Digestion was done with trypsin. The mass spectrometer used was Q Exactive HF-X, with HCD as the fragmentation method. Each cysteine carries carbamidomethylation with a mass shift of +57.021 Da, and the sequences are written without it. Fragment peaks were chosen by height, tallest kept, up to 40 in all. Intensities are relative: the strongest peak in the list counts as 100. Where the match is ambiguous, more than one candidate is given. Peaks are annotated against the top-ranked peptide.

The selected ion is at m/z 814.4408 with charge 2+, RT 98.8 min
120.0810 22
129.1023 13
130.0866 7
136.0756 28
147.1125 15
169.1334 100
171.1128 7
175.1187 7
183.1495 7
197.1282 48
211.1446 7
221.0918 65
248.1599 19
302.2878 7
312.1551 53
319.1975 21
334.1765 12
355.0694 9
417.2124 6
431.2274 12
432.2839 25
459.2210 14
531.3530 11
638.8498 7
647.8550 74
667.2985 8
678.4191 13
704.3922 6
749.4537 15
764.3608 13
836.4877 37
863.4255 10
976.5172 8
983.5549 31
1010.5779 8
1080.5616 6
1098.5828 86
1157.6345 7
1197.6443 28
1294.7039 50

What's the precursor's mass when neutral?
Multiplying (m/z − 1.00728) by 2 gives a neutral mass of 1626.867 Da.

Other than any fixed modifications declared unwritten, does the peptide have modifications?
No.

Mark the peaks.
  147.1125 y1 +K
  248.1599 y2 +T
  319.1975 y3 +A
  432.2839 y4 +L
  531.3530 y5 +V
  678.4191 y6 +F
  749.4537 y7 +A
  836.4877 y8 +S
  983.5549 y9 +F
  1098.5828 y10 +D
  1197.6443 y11 +V
  1294.7039 y12 +P
  647.8550 y12++
  704.3922 y13++ +L
  221.0918 b2 +YG
  334.1765 b3 +L
  431.2274 b4 +P
  129.1023 y1-H2O
  130.0866 y1-NH3
  1080.5616 y10-H2O
  638.8498 y12-H2O++
  169.1334 int(PV-CO)
  171.1128 int(GL)
  183.1495 int(LP-CO)
  197.1282 int(PV)
  211.1446 int(LP)
  312.1551 int(PVD)
  459.2210 int(PVDF)
  120.0810 imm(F)
  136.0756 imm(Y)

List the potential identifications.
- YGLPVDFSAFVLATK: 0.99